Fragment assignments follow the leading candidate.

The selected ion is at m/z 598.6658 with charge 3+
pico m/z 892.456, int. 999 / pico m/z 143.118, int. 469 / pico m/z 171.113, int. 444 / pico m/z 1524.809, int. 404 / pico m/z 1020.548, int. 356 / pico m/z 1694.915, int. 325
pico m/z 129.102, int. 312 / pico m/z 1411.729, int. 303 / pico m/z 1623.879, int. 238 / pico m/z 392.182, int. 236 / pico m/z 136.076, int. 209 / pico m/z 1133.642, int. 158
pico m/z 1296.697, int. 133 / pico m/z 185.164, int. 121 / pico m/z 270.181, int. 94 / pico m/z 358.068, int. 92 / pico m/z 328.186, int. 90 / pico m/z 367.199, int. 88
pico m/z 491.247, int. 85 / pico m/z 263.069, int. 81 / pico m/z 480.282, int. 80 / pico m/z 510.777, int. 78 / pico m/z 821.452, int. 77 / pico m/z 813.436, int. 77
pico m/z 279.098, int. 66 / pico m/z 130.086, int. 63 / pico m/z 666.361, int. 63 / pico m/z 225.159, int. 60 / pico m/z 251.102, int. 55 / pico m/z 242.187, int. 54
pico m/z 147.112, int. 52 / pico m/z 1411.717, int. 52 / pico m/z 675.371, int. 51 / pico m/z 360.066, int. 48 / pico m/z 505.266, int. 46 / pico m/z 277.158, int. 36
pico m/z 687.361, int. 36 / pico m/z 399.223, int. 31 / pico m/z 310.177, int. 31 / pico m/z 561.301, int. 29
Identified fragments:
- y1 +K, 147.11
- y2 +Y, 310.18
- y3 +G, 367.20
- y4 +L, 480.28
- y5 +W, 666.36
- y7 +PE, 892.46
- y8 +K, 1020.55
- y8++, 510.78
- y9 +L, 1133.64
- y10 +Y, 1296.70
- y11 +D, 1411.73
- y12 +L, 1524.81
- y13 +V, 1623.88
- y14 +A, 1694.92
- b2 +VA, 171.11
- b3 +V, 270.18
- y1-H2O, 129.10
- y1-NH3, 130.09
- a2, 143.12
- a3, 242.19
- internal DY-CO, 251.10
- internal DY, 279.10
- internal VLD, 328.19
- internal LDY, 392.18
- internal AVLD, 399.22
- internal VLDY, 491.25
- internal LDYL, 505.27
- immonium Y, 136.08
ID: VAVLDYLKPEWLGYK, almost certain, 99%
Chemical formula: C88H132N18O22 | Cleavages seen: 13 of 14 | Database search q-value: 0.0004 | From protein: Alkaline phosphatase D (SAMN05444388_10154, A0A1M5FQN9) | Protein positions: 249-263 | Measured neutral mass: 1792.976 Da | Order not shown by the fragments: P9-E10

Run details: Organism of origin: Flavobacterium johnsoniae. Conditions of this sample: strain: CJ1827 (streptomycin-resistant derivative of ATCC 17061); material: cell lysate; medium: Casitone Yeast Extract (CYE); extract: anti-GFP co-immunoprecipitation after DSSO cross-linking. The proteins were cleaved with trypsin. Instrument for these spectra: Q Exactive Plus. Processing: isotope clusters collapsed and converted to charge 1; other peaks left as measured.